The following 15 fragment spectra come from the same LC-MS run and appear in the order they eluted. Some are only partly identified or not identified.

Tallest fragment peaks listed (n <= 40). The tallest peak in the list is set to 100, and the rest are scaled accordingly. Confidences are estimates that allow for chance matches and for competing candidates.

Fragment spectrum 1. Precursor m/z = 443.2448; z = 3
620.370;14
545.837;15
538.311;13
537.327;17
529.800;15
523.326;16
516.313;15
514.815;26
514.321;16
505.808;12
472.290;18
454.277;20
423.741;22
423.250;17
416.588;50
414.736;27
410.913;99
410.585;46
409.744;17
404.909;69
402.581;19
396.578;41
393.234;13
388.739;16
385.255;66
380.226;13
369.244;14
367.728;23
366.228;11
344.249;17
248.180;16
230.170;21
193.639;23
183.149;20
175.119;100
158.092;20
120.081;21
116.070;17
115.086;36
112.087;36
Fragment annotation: 175.119 -> y1; 385.255 -> y3; 193.639 -> b1++; 620.370 -> b3; 388.739 -> b4++; 158.092 -> y1-NH3; 454.277 -> y4-H3PO4; 516.313 -> b2-NH3; 380.226 -> b4-NH3++; 423.250 -> b5-H3PO4++; 410.585 -> precursor-H3PO4+++; 112.087 -> immonium R-NH3; 120.081 -> immonium F; 230.170 -> intact tag
First choice: (tmt)-RFSRS(ph)PIR
Probability: 0.99
Alternative assignments: none
From protein: Protein SON (SON, P18583)
Species: Homo sapiens
Neutral mass: 1326.713 Da

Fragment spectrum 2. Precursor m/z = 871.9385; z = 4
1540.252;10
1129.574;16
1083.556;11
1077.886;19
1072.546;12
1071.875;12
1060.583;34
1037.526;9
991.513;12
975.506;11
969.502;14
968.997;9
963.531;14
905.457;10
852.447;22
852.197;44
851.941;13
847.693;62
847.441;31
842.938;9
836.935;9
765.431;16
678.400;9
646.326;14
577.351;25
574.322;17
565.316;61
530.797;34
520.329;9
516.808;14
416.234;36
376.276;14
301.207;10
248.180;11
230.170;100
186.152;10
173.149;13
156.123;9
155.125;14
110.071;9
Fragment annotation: 376.276 -> y1; 520.329 -> y3; 577.351 -> y4; 678.400 -> y5; 765.431 -> y6; 963.531 -> y8; 968.997 -> y17++; 1037.526 -> y18++; 1129.574 -> y20++; 301.207 -> b1; 416.234 -> b2; 646.326 -> b4; 565.316 -> b7-H3PO4++; 991.513 -> b15-H3PO4++; 847.441 -> precursor-H3PO4++++; 110.071 -> immonium H; 230.170 -> intact tag; 847.693 -> precursor-H3PO4++++ 13C; 969.502 -> y17++ 13C
First choice: (tmt)-ADTEGK(tmt)S(ph)PSHSSSNRPFTPPTSTGGSK(tmt)
Probability: 0.95
Alternative assignments: none
From protein: Mediator of RNA polymerase II transcription subunit 1 (MED1, Q15648)
Species: Homo sapiens
Neutral mass: 3483.725 Da

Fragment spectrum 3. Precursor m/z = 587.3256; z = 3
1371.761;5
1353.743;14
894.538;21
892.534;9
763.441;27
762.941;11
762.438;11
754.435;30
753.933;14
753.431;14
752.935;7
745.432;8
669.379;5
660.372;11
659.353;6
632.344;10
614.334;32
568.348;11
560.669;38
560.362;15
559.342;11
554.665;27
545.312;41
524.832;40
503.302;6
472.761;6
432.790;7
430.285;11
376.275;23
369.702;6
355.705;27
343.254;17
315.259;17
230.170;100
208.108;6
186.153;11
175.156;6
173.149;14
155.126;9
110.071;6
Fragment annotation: 376.275 -> y1; 432.790 -> y3++; 524.832 -> y5++; 343.254 -> b1; 430.285 -> b2; 545.312 -> b3; 559.342 -> y6-H3PO4++; 660.372 -> y8-H3PO4++; 614.334 -> b4-H3PO4; 315.259 -> a1; 554.665 -> precursor-H3PO4+++; 230.170 -> intact tag
First choice: (tmt)-LSDS(ph)PSMK(tmt)K(tmt)
Probability: 0.80
Alternative assignments: (tmt)-LSDSPS(ph)MK(tmt)K(tmt) (prob. 0.15)
Too few site-determining ions to place the modification firmly.
From protein: Polymerase delta-interacting protein 3 (POLDIP3, Q9BY77)
Species: Homo sapiens
Neutral mass: 1758.955 Da

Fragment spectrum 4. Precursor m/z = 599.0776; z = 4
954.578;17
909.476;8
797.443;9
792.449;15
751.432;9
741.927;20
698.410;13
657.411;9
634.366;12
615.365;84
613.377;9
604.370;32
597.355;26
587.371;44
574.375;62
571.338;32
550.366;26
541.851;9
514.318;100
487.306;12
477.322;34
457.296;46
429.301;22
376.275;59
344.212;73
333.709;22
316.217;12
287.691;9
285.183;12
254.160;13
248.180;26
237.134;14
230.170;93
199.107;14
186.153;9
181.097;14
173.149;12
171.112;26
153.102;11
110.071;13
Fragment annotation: 376.275 -> y1; 477.322 -> y2; 574.375 -> y3; 287.691 -> y3++; 344.212 -> b1; 457.296 -> b2; 514.318 -> b3; 615.365 -> b4; 657.411 -> y4-H3PO4; 954.578 -> y7-H3PO4; 604.370 -> y9-H3PO4++; 698.410 -> y11-H3PO4++; 741.927 -> y12-H3PO4++; 792.449 -> y13-H3PO4++; 597.355 -> b4-H2O; 316.217 -> a1; 429.301 -> a2; 587.371 -> a4; 171.112 -> int(LG); 181.097 -> int(TP-H2O); 199.107 -> int(TP); 254.160 -> int(PR); 230.170 -> intact tag
First choice: (tmt)-NLGTPTSSTPRPSIT(ph)PTK(tmt)
Probability: 0.75
Alternative assignments: (tmt)-NLGTPTSST(ph)PRPSITPTK(tmt) (prob. 0.10); (tmt)-NLGTPTSSTPRPS(ph)ITPTK(tmt) (prob. 0.05)
Too few site-determining ions to place the modification firmly.
From protein: Phospholipid transfer protein C2CD2L (C2CD2L, O14523)
Species: Homo sapiens
Neutral mass: 2392.281 Da

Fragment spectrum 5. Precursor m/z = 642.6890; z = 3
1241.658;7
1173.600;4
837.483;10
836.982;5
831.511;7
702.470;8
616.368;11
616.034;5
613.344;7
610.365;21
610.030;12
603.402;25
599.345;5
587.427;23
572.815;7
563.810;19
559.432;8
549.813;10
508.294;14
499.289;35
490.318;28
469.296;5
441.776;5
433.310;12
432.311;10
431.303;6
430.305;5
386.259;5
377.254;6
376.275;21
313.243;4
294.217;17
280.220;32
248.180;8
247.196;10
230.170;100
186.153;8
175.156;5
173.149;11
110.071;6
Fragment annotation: 376.275 -> y1; 490.318 -> y2; 603.402 -> y3; 702.470 -> y4; 831.511 -> y5; 587.427 -> b1; 294.217 -> b1++; 1241.658 -> y9-H3PO4; 377.254 -> b3-H3PO4++; 441.776 -> b4-H3PO4++; 499.289 -> b5-H3PO4++; 563.810 -> b6-H3PO4++; 613.344 -> b7-H3PO4++; 559.432 -> a1; 610.030 -> precursor-H3PO4+++; 230.170 -> intact tag; 610.365 -> precursor-H3PO4+++ 13C
First choice: (tmt)-K(tmt)PS(ph)EDEVLNK(tmt)
Probability: 0.99
Alternative assignments: none
From protein: EH domain-binding protein 1 (EHBP1, Q8NDI1)
Species: Homo sapiens
Neutral mass: 1925.045 Da

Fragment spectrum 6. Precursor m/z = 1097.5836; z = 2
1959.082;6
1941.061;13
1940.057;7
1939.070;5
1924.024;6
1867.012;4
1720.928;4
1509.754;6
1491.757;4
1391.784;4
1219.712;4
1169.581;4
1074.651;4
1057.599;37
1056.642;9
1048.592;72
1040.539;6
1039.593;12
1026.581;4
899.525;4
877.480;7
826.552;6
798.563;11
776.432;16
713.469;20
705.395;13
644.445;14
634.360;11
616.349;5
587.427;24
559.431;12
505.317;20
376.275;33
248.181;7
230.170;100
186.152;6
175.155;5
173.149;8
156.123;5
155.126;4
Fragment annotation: 376.275 -> y1; 505.317 -> y2; 634.360 -> y3; 705.395 -> y4; 776.432 -> y5; 877.480 -> y6; 1040.539 -> y7; 1169.581 -> y8; 587.427 -> b1; 644.445 -> b2; 616.349 -> y3-H2O; 1509.754 -> y12-H3PO4; 713.469 -> b3-H3PO4; 826.552 -> b4-H3PO4; 1056.642 -> b6-H3PO4; 1219.712 -> b7-H3PO4; 1391.784 -> b9-H3PO4; 1720.928 -> b12-H3PO4; 559.431 -> a1; 1048.592 -> precursor-H3PO4++; 230.170 -> intact tag
First choice: (tmt)-K(tmt)GS(ph)ITEYTAAEEK(tmt)
Probability: 0.80
Alternative assignments: (tmt)-K(tmt)GSIT(ph)EYTAAEEK(tmt) (prob. 0.15)
Too few site-determining ions to place the modification firmly.
From protein: BCL2/adenovirus E1B 19 kDa protein-interacting protein 2 (BNIP2, Q12982)
Species: Homo sapiens
Neutral mass: 2193.153 Da

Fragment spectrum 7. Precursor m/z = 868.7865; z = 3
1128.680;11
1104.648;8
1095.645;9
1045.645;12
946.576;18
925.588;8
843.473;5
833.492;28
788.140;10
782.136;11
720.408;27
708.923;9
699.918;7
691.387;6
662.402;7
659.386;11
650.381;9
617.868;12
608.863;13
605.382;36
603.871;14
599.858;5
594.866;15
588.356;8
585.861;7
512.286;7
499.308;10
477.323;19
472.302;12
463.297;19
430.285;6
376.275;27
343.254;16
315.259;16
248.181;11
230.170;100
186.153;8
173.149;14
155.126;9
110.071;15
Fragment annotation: 376.275 -> y1; 477.323 -> y2; 605.382 -> y3; 720.408 -> y4; 833.492 -> y5; 946.576 -> y6; 1045.645 -> y7; 343.254 -> b1; 430.285 -> b2; 588.356 -> y3-NH3; 1128.680 -> y8-CH4SO; 499.308 -> b3-H3PO4; 512.286 -> b5-H3PO4++; 315.259 -> a1; 110.071 -> immonium H; 230.170 -> intact tag
First choice: (tmt)-ISS(ph)K(tmt)S(ph)PGHM(ox)VILDQTK(tmt)
Probability: 0.95
Alternative assignments: none
From protein: SAFB-like transcription modulator (SLTM, Q9NWH9)
Species: Homo sapiens
Neutral mass: 2603.338 Da

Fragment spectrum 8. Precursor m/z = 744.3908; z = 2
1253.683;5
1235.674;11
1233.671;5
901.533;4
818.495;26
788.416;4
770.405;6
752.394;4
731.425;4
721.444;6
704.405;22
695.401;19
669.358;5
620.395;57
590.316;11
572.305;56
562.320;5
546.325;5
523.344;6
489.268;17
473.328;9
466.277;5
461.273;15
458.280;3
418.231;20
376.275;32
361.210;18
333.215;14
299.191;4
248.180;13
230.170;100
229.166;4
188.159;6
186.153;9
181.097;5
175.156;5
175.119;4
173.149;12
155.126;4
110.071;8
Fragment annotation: 376.275 -> y1; 523.344 -> y2; 620.395 -> y3; 721.444 -> y4; 818.495 -> y5; 361.210 -> b1; 418.231 -> b2; 489.268 -> b3; 901.533 -> y6-H3PO4; 572.305 -> b4-H3PO4; 669.358 -> b5-H3PO4; 770.405 -> b6-H3PO4; 333.215 -> a1; 461.273 -> a3; 695.401 -> precursor-H3PO4++; 230.170 -> intact tag
First choice: (tmt)-MGAT(ph)PTPFK(tmt)
Probability: 0.99
Alternative assignments: none
From protein: Tight junction protein 2 (TJP2, Q9UDY2)
Species: Homo sapiens
Neutral mass: 1486.767 Da

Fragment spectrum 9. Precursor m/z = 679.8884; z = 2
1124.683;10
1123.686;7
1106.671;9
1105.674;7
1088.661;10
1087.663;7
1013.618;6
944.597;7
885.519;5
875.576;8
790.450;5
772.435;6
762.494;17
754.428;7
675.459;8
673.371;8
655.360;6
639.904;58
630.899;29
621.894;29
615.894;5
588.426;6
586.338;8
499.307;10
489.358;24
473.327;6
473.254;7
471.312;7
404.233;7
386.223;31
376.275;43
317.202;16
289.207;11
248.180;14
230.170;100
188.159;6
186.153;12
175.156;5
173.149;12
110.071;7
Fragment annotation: 376.275 -> y1; 489.358 -> y2; 588.426 -> y3; 675.459 -> y4; 762.494 -> y5; 875.576 -> y6; 317.202 -> b1; 944.597 -> y7-H3PO4; 386.223 -> b2-H3PO4; 499.307 -> b3-H3PO4; 586.338 -> b4-H3PO4; 673.371 -> b5-H3PO4; 772.435 -> b6-H3PO4; 885.519 -> b7-H3PO4; 289.207 -> a1; 630.899 -> precursor-H3PO4++; 230.170 -> intact tag
First choice: (tmt)-SS(ph)ISSVLK(tmt)
Probability: 0.95
Alternative assignments: none
Neutral mass: 1357.762 Da

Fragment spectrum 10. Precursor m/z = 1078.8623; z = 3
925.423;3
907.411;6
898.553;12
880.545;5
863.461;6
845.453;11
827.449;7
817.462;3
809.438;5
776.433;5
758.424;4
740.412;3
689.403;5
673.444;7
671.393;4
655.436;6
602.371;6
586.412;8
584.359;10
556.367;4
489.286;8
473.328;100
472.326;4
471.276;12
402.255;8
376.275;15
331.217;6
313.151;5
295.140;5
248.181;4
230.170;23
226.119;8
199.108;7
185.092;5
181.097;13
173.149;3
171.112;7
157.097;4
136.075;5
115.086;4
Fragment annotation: 376.275 -> y1; 473.328 -> y2; 586.412 -> y3; 673.444 -> y4; 898.553 -> y6; 331.217 -> b1; 402.255 -> b2; 489.286 -> b3; 602.371 -> b4; 689.403 -> b5; 776.433 -> b6; 863.461 -> b7; 655.436 -> y4-H2O; 880.545 -> y6-H2O; 471.276 -> b3-H2O; 584.359 -> b4-H2O; 671.393 -> b5-H2O; 758.424 -> b6-H2O; 845.453 -> b7-H2O; 157.097 -> int(VG); 171.112 -> int(TP-CO); 181.097 -> int(TP-H2O); 185.092 -> int(SP); 199.108 -> int(TP); 226.119 -> int(PQ); 295.140 -> int(PQS-H2O); 313.151 -> int(PQS); 136.075 -> immonium Y; 230.170 -> intact tag
First choice: (tmt)-TASISSSPSEGTPTVGSYGC(cam)T(ph)PQSLPK(tmt)
Probability: 0.30
Alternative assignments: (tmt)-TASISSS(ph)PSEGTPTVGSYGC(cam)TPQSLPK(tmt) (prob. 0.20); (tmt)-TASISSSPSEGT(ph)PTVGSYGC(cam)TPQSLPK(tmt) (prob. 0.20); (tmt)-TASISSSPS(ph)EGTPTVGSYGC(cam)TPQSLPK(tmt) (prob. 0.05)
Too few site-determining ions to place the modification firmly.
Neutral mass: 3233.565 Da

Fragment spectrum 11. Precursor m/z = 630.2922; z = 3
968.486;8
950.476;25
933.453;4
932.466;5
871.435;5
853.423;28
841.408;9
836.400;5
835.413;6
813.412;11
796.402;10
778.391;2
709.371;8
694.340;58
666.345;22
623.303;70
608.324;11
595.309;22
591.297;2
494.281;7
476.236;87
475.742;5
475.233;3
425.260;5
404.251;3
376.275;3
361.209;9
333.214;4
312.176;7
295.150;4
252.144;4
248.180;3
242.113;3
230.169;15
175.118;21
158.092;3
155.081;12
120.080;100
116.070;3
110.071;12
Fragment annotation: 175.118 -> y1; 312.176 -> y2; 425.260 -> y3; 361.209 -> b1; 476.236 -> b2; 623.303 -> b3; 694.340 -> b4; 841.408 -> b5; 158.092 -> y1-NH3; 295.150 -> y2-NH3; 494.281 -> y4-H3PO4; 608.324 -> y5-H3PO4; 709.371 -> y6-H3PO4; 796.402 -> y7-H3PO4; 853.423 -> y8-H3PO4; 950.476 -> y9-H3PO4; 475.742 -> y9-H3PO4++; 333.214 -> a1; 595.309 -> a3; 666.345 -> a4; 813.412 -> a5; 155.081 -> int(PG); 242.113 -> int(PGS); 110.071 -> immonium H; 120.080 -> immonium F; 230.169 -> intact tag
First choice: (tmt)-MDFAFPGSTNS(ph)LHR
Probability: 0.98
Alternative assignments: none
From protein: Integrin beta-4 (ITGB4, P16144)
Species: Homo sapiens
Neutral mass: 1887.855 Da

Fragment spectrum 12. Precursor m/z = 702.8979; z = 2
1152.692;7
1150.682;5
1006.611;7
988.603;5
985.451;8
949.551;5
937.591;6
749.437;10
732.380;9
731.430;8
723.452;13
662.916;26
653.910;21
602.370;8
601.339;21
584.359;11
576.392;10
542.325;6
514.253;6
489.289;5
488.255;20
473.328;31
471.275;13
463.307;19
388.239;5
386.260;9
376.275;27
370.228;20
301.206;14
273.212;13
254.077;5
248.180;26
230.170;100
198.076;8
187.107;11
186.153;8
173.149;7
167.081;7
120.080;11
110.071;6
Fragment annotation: 376.275 -> y1; 463.307 -> y2; 576.392 -> y3; 723.452 -> y4; 937.591 -> y6; 301.206 -> b1; 1006.611 -> y7-H3PO4; 370.228 -> b2-H3PO4; 471.275 -> b3-H3PO4; 584.359 -> b4-H3PO4; 731.430 -> b5-H3PO4; 273.212 -> a1; 653.910 -> precursor-H3PO4++; 120.080 -> immonium F; 230.170 -> intact tag
First choice: (tmt)-AS(ph)TIFLSK(tmt)
Probability: 0.70
Alternative assignments: (tmt)-AST(ph)IFLSK(tmt) (prob. 0.25)
Too few site-determining ions to place the modification firmly.
Neutral mass: 1403.781 Da

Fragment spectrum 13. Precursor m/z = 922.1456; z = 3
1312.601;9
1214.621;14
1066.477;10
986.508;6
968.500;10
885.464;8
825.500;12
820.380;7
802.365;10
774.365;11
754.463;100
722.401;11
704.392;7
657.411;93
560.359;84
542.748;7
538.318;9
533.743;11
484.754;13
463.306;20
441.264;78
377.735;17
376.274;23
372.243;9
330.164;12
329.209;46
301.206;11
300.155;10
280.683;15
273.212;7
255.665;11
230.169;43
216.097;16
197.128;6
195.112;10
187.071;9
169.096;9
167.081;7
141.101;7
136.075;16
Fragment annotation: 376.274 -> y1; 463.306 -> y2; 560.359 -> y3; 280.683 -> y3++; 657.411 -> y4; 329.209 -> y4++; 754.463 -> y5; 377.735 -> y5++; 825.500 -> y6; 301.206 -> b1; 372.243 -> b2; 820.380 -> b6; 1312.601 -> b10; 441.264 -> b3-H3PO4; 538.318 -> b4-H3PO4; 722.401 -> b6-H3PO4; 802.365 -> b6-H2O; 885.464 -> b7-H3PO4; 986.508 -> b8-H3PO4; 1066.477 -> b8-H2O; 1214.621 -> b10-H3PO4; 273.212 -> a1; 141.101 -> int(AP-CO); 169.096 -> int(AP); 187.071 -> int(GE); 195.112 -> int(PP); 216.097 -> int(SQ); 300.155 -> int(LGE); 330.164 -> int(TLD); 136.075 -> immonium Y; 230.169 -> intact tag
First choice: (tmt)-AAS(ph)PPSYTLDLGESQLAPPPSK(tmt)
Probability: 0.99
Alternative assignments: none
From protein: Striatin-interacting protein 2 (STRIP2, Q9ULQ0)
Species: Homo sapiens
Neutral mass: 2763.415 Da

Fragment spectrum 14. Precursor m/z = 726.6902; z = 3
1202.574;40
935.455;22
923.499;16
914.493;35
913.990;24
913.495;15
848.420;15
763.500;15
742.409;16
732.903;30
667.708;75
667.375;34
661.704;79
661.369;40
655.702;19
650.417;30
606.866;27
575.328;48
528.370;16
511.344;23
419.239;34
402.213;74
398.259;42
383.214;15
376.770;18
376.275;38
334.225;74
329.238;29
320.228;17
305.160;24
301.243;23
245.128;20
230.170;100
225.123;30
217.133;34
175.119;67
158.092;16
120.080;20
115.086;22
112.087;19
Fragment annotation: 175.119 -> y1; 419.239 -> y3; 575.328 -> y5; 848.420 -> y8; 935.455 -> y9; 329.238 -> b1; 383.214 -> b4++; 158.092 -> y1-NH3; 305.160 -> y2-NH3; 402.213 -> y3-NH3; 1202.574 -> y12-H3PO4; 398.259 -> b2-H3PO4; 511.344 -> b3-H3PO4; 334.225 -> b4-H3PO4++; 301.243 -> a1; 217.133 -> int(PF-CO); 245.128 -> int(PF); 112.087 -> immonium R-NH3; 120.080 -> immonium F; 230.170 -> intact tag
First choice: (tmt)-VS(ph)IRLPST(ph)SGSEGVPFR
Probability: 0.65
Alternative assignments: (tmt)-VS(ph)IRLPS(ph)TSGSEGVPFR (prob. 0.30)
Too few site-determining ions to place the modification firmly.
From protein: Ephrin type-A receptor 2 (EPHA2, P29317)
Species: Homo sapiens
Neutral mass: 2177.049 Da

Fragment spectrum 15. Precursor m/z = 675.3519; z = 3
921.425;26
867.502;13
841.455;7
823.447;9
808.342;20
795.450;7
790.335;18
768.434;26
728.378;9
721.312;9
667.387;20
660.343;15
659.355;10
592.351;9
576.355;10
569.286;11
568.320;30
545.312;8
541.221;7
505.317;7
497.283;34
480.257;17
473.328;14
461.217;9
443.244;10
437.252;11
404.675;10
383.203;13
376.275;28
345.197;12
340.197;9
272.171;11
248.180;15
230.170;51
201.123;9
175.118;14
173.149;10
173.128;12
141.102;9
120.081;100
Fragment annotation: 175.118 -> y1; 497.283 -> y5; 568.320 -> y6; 667.387 -> y7; 768.434 -> y8; 867.502 -> y9; 541.221 -> b3; 383.203 -> y4-NH3; 480.257 -> y5-NH3; 443.244 -> b3-H3PO4; 721.312 -> b5-H2O; 728.378 -> b6-H3PO4; 808.342 -> b6-H2O; 841.455 -> b7-H3PO4; 921.425 -> b7-H2O; 173.128 -> int(SL-CO); 201.123 -> int(SL); 120.081 -> immonium F; 230.170 -> intact tag
First choice: (tmt)-SS(ph)GPTSLFAVTVAPPGAR
Probability: 0.50
Alternative assignments: (tmt)-S(ph)SGPTSLFAVTVAPPGAR (prob. 0.50)
Too few site-determining ions to place the modification firmly.
From protein: Heterogeneous nuclear ribonucleoprotein U (HNRNPU, Q00839)
Species: Homo sapiens
Neutral mass: 2023.034 Da

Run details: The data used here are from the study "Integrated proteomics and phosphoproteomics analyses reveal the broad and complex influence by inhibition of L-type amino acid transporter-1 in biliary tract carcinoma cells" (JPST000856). Derived from Homo sapiens. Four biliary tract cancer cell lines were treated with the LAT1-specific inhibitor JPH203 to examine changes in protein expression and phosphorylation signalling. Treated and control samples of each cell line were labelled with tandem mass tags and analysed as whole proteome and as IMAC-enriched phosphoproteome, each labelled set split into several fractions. Sample conditions: strain: HuCCT1; material: biliary tract cancer cells; extract: IMAC phosphopeptide enrichment. The proteins had been digested by trypsin. Recorded on Q Exactive.